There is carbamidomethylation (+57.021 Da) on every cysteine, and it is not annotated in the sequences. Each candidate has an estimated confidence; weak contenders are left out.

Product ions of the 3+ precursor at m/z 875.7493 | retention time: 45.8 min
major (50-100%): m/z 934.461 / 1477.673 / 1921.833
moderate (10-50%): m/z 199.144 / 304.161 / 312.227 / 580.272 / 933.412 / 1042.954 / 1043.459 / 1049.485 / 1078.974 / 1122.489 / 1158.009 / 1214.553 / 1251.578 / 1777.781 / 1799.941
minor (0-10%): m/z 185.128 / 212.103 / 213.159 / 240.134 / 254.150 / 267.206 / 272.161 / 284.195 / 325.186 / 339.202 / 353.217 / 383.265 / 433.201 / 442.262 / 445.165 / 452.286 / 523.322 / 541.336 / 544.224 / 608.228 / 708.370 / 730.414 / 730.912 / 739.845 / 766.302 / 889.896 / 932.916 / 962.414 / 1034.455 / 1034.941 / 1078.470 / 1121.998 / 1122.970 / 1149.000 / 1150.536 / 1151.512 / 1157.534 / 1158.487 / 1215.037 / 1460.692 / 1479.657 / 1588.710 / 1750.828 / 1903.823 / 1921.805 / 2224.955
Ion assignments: internal LA 185.13; b2 199.14; internal VL 213.16; internal LAS-H2O 254.15; internal LAS 272.16; internal VLA 284.20; y2 304.16; b3 312.23; b4 383.27; y3 433.20; b5-H2O 452.29; b6-H2O 523.32; b6 541.34; internal PETTD 544.22; y4 580.27; y5 708.37; y16(2+) 932.92; y7 934.46; y18-NH3(2+) 1034.46; y18(2+) 1042.95; y18(2+) 13C 1043.46; y8 1049.49; y19(2+) 1078.47; y20(2+) 1122.00; y21-NH3(2+) 1149.00; y9 1150.54; y10 1251.58; y12 1477.67; y13-H2O 1588.71; y15 1777.78; y17-H2O 1903.82; y17 1921.83; y20-H2O 2224.96
First choice: VVLASAYGSGNEPETTDPEKFEER
Conf.: 0.99
PTMs: none
Mass error: +0.7 ppm
Cleavages seen: 17 of 23
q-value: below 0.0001
Protein match: Glutamate synthase [NADH] (SMACR_02431, A0A8S8ZNE8)
Species: Sordaria macrospora
Peptide ends: one end was not made by the enzyme
Order not fixed by the main ion series: G10-E12, P13-E14, P18-E19, E23-R24

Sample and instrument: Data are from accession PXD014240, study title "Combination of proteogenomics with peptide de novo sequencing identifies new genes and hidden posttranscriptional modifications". Organism of origin: Sordaria macrospora. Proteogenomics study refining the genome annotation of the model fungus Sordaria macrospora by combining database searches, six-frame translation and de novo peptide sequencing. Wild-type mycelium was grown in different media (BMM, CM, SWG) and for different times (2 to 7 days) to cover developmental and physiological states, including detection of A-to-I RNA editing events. The sample: strain: R19027 (wild type); genotype: wild type; genome: PRJNA391581; material: mycelium; time: 7 days; medium: BMM liquid medium; method: trypsin digestion, pH 8. Enzyme: trypsin.